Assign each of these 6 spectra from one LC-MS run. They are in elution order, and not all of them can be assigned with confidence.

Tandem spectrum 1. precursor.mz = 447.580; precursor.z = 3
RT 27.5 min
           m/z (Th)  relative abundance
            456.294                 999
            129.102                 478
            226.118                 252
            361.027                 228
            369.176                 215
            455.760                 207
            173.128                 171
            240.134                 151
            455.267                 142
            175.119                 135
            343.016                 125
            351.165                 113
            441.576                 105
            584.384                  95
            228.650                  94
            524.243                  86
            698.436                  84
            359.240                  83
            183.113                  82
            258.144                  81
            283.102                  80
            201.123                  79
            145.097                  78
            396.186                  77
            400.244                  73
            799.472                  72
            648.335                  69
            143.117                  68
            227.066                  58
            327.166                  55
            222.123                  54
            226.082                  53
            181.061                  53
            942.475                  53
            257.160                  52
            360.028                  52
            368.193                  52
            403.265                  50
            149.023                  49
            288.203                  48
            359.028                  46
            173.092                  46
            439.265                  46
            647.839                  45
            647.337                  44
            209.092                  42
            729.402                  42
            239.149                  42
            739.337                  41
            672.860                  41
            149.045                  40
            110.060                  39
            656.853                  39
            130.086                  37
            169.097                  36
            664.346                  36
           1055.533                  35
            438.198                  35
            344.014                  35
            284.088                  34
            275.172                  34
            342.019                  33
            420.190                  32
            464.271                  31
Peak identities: 175.119 [y1]; 288.203 [y2]; 359.240 [y3]; 456.294 [y4]; 228.650 [y4²⁺]; 584.384 [y5]; 698.436 [y6]; 799.472 [y7]; 400.244 [y7²⁺]; 464.271 [y8²⁺]; 439.265 [y4-NH3]; 455.267 [y8-H2O²⁺]; 455.760 [y8-NH3²⁺]; 226.082 [b2-H2O]; 227.066 [b2-NH3]; 283.102 [b3-H2O]; 284.088 [b3-NH3]; 396.186 [b4-H2O]; 524.243 [b5-H2O]; 739.337 [b7-H2O]; 441.576 [prec-H2O³⁺]; 169.097 [internal PA]
Putative peptide: QN[Deamidated]GIQTNKPALR
ID confidence: 0.90
Lower-ranked matches: Q[Deamidated]NGIQTNKPALR (confidence 0.05)
Calculated mass: 1339.7208 Da
Matched intensity: 44%
Protein match: Syntaxin-5 (STX5, Q13190)
Location: 75-86
Protein's organism: Homo sapiens

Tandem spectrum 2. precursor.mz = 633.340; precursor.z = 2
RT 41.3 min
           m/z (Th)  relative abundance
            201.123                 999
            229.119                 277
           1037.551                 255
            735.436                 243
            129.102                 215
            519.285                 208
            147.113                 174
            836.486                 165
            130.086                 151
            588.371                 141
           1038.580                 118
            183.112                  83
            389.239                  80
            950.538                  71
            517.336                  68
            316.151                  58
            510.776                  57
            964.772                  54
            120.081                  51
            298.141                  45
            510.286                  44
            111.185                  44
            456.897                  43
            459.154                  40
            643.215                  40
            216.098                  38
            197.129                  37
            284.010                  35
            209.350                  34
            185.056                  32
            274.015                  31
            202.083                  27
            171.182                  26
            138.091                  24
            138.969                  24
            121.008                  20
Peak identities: 147.113 [y1]; 389.239 [y3]; 517.336 [y4]; 588.371 [y5]; 735.436 [y6]; 836.486 [y7]; 950.538 [y8]; 1037.551 [y9]; 519.285 [y9²⁺]; 229.119 [b2]; 316.151 [b3]; 129.102 [y1-H2O]; 130.086 [y1-NH3]; 510.286 [y9-H2O²⁺]; 510.776 [y9-NH3²⁺]; 298.141 [b3-H2O]; 201.123 [a2]; 202.083 [internal SN]; 216.098 [internal NT]; 120.081 [F immonium]
Putative peptide: DLSNTFAKLEK
ID confidence: 0.99
Lower-ranked matches: none
Calculated mass: 1264.6663 Da
Matched intensity: 83%
Protein match: Syntaxin-5 (STX5, Q13190)
Location: 104-114
Protein's organism: Homo sapiens

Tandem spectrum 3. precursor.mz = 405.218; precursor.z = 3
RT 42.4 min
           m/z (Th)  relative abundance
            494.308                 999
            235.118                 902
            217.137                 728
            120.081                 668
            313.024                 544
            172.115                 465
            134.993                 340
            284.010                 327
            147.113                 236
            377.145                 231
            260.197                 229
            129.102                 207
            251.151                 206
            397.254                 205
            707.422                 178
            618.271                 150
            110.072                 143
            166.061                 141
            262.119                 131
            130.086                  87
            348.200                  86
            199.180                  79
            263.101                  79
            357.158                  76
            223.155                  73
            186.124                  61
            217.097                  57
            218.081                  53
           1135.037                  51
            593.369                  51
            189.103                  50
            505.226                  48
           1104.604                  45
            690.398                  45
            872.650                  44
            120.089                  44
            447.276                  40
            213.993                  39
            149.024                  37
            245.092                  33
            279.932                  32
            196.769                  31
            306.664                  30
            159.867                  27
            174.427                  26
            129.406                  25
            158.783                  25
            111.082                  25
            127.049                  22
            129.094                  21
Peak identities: 147.113 [y1]; 260.197 [y2]; 397.254 [y3]; 494.308 [y4]; 593.369 [y5]; 707.422 [y6]; 129.102 [y1-H2O]; 130.086 [y1-NH3]; 690.398 [y6-NH3]; 217.137 [a2]; 223.155 [internal HI-CO]; 235.118 [internal PH]; 251.151 [internal HI]; 262.119 [internal FN]; 263.101 [internal N[Deamidated]F]; 348.200 [internal PHI]; 377.145 [internal N[Deamidated]FN]; 110.072 [H immonium]; 120.081 [F immonium]
Putative peptide: MLN[Deamidated]FNVPHIK
ID confidence: 0.98
Lower-ranked matches: none
Calculated mass: 1212.6325 Da
Matched intensity: 65%
Protein match: Sec1 family domain-containing protein 1 (SCFD1, Q8WVM8)
Location: 26-35
Protein's organism: Homo sapiens

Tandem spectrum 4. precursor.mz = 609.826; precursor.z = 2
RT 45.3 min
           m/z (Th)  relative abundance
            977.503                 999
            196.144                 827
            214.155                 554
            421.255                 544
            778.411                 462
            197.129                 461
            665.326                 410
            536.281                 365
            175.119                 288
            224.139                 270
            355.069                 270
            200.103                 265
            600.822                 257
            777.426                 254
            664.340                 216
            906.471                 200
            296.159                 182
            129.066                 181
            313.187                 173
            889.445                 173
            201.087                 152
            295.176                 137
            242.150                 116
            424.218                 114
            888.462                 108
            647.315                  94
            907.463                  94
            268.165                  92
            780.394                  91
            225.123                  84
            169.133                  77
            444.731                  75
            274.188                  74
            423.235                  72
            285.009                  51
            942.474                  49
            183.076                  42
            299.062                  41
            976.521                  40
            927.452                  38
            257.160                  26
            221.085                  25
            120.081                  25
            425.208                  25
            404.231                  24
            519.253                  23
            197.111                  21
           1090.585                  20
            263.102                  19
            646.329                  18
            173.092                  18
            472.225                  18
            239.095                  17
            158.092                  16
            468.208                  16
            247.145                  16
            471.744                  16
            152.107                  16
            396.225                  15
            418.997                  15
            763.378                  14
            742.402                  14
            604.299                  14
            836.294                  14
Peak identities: 175.119 [y1]; 274.188 [y2]; 421.255 [y3]; 536.281 [y4]; 665.326 [y5]; 778.411 [y6]; 906.471 [y7]; 977.503 [y8]; 1090.585 [y9]; 242.150 [b2]; 313.187 [b3]; 158.092 [y1-NH3]; 257.160 [y2-NH3]; 404.231 [y3-NH3]; 519.253 [y4-NH3]; 647.315 [y5-H2O]; 888.462 [y7-H2O]; 889.445 [y7-NH3]; 444.731 [y7-H2O²⁺]; 224.139 [b2-H2O]; 225.123 [b2-NH3]; 295.176 [b3-H2O]; 296.159 [b3-NH3]; 423.235 [b4-H2O]; 424.218 [b4-NH3]; 780.394 [b7-H2O]; 927.452 [b8-H2O]; 214.155 [a2]; 600.822 [prec-H2O²⁺]; 200.103 [internal AQ]; 247.145 [internal FV]; 263.102 [internal DF]; 120.081 [F immonium]
Putative peptide: QIAQLQ[Deamidated]DFVR
ID confidence: 0.95
Lower-ranked matches: QIAQ[Deamidated]LQDFVR (confidence 0.05)
Calculated mass: 1217.6404 Da
Matched intensity: 67%
Protein match: Syntaxin-5 (STX5, Q13190)
Location: 149-158
Protein's organism: Homo sapiens

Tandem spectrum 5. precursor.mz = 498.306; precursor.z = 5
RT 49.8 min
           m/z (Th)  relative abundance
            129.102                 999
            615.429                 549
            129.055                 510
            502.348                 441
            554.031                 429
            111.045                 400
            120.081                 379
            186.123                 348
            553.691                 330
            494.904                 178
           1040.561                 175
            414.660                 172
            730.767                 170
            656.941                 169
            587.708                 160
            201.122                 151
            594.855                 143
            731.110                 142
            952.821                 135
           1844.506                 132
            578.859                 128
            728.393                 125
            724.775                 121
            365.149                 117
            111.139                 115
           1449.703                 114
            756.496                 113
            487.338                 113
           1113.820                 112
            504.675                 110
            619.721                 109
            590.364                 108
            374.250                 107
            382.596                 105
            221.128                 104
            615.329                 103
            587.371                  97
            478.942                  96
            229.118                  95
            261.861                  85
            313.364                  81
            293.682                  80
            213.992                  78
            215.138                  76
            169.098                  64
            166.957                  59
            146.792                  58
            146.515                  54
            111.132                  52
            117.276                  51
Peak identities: 502.348 [y4]; 615.429 [y5]; 656.941 [y11²⁺]; 756.496 [y13²⁺]; 504.675 [y13³⁺]; 553.691 [y14³⁺]; 587.371 [y15³⁺]; 728.393 [b7]; 129.102 [y1-H2O]; 494.904 [prec-NH3⁵⁺]; 120.081 [F immonium]; 554.031 [y14³⁺+i]; 587.708 [y15³⁺+i]
Putative peptide: IGKDLSNTFAKLEKLTILAKRK
ID confidence: 0.90
Lower-ranked matches: none
Calculated mass: 2486.4948 Da
Matched intensity: 46%
Protein match: Syntaxin-5 (STX5, Q13190)
Location: 101-122
Protein's organism: Homo sapiens

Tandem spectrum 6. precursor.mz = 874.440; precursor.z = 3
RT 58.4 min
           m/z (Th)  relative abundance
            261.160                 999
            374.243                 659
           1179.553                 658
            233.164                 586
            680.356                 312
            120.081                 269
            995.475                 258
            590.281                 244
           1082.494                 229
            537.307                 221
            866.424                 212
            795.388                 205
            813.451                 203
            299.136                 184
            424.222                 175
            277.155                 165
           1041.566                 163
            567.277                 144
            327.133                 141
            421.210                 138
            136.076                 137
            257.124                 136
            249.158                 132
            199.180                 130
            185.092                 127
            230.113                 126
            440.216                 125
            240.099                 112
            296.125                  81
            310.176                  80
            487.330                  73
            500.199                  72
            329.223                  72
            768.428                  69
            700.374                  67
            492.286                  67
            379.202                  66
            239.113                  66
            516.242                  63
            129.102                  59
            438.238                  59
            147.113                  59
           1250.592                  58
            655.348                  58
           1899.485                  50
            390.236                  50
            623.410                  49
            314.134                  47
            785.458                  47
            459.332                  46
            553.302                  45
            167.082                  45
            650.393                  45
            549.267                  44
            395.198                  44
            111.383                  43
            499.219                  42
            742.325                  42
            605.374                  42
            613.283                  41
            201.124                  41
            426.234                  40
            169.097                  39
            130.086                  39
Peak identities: 147.113 [y1]; 310.176 [y2]; 438.238 [y3]; 567.277 [y4]; 680.356 [y5]; 795.388 [y6]; 866.424 [y7]; 995.475 [y8]; 1082.494 [y9]; 1179.553 [y10]; 590.281 [y10²⁺]; 1250.592 [y11]; 261.160 [b2]; 374.243 [b3]; 487.330 [b4]; 650.393 [b5]; 813.451 [b6]; 129.102 [y1-H2O]; 130.086 [y1-NH3]; 421.210 [y3-NH3]; 549.267 [y4-H2O]; 233.164 [a2]; 459.332 [a4]; 785.458 [a6]; 167.082 [internal PS-H2O]; 169.097 [internal AP]; 185.092 [internal PS]; 201.124 [internal IS]; 249.158 [internal IY-CO]; 277.155 [internal IY]; 296.125 [internal PSE-H2O]; 299.136 [internal YY-CO]; 314.134 [internal PSE]; 327.133 [internal YY]; 390.236 [internal LIY]; 440.216 [internal IYY]; 500.199 [internal PSEAD]; 537.307 [internal FLIY]; 553.302 [internal LIYY]; 613.283 [internal PSEADL]; 120.081 [F immonium]; 136.076 [Y immonium]
Putative peptide: LFLIYYISTQ[Deamidated]QAPSEADLEQYK
ID confidence: 0.40
Lower-ranked matches: LFLIYYISTQQ[Deamidated]APSEADLEQYK (confidence 0.30); LFLIYYISTQQAPSEADLEQYK with an M+1 precursor (confidence 0.25)
Protein match: Sec1 family domain-containing protein 1 (SCFD1, Q8WVM8)
Location: 456-477
Protein's organism: Homo sapiens

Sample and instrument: The specimen is from Homo sapiens. Proteins were digested with trypsin. The spectra were recorded with HCD fragmentation.